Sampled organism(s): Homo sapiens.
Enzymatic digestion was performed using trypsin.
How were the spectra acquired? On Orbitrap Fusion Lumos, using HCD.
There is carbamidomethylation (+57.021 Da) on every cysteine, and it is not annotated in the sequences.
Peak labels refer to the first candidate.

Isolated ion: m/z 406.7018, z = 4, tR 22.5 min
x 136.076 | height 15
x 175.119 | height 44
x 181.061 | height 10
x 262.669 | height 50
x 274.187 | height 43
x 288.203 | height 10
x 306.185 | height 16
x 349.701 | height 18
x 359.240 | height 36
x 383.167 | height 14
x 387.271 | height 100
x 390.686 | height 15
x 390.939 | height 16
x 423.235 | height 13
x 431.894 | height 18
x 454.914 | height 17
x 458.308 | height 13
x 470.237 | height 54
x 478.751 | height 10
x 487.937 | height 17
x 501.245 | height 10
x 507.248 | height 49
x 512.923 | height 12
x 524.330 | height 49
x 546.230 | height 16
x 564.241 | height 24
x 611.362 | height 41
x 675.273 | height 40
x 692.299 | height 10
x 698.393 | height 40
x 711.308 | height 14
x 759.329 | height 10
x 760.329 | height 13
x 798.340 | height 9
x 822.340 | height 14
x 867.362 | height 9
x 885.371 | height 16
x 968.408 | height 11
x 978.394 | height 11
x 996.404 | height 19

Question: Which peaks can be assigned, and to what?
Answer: imm Y 136.076, y1 175.119, y4++ 262.669, y2 274.187, y5++ 306.185, y6++ 349.701, y3 387.271, y7++ 423.235, y10+++ 431.894, y11+++ 470.237, y8-H2O++ 478.751, y12+++ 512.923, y4 524.330, internal DRYE 564.241, y5 611.362, y6 698.393, b8-NH3 996.404

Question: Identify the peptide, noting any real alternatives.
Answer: SQDRYEFSSHIVR
Estimated probability: 0.99